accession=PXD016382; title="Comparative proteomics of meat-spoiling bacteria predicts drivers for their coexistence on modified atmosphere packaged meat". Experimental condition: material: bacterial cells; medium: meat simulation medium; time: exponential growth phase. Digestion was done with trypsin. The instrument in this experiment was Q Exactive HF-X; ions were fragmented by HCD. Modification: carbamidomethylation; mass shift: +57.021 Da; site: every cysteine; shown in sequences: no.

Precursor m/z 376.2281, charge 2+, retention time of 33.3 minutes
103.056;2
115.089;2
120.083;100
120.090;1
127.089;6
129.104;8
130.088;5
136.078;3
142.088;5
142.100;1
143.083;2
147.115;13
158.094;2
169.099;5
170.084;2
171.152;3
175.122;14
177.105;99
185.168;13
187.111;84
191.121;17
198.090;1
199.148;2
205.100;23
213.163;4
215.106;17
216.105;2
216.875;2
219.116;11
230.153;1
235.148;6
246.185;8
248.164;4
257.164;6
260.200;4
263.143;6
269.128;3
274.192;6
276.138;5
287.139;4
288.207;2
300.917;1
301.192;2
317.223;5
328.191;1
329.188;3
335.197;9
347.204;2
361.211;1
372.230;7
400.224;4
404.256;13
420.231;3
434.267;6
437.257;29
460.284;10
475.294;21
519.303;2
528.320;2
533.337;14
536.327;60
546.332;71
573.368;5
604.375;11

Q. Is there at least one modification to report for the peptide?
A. No, there is none to report.

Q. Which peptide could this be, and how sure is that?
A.
1. FAVVSTK [99%]

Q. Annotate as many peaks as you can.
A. 120.083 imm. F, 129.104 y1-H2O, 130.088 y1-NH3, 147.115 y1, 191.121 a2, 219.116 b2, 230.153 y2-H2O, 248.164 y2, 335.197 y3, 434.267 y4, 533.337 y5, 604.375 y6

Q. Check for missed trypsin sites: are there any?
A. Zero.

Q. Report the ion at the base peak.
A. m/z 120.083 = imm. F; the immonium ion of phenylalanine.

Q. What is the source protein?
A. Glucokinase (glcK, A0A1D2LU08, Brochothrix thermosphacta), residues 17 to 23.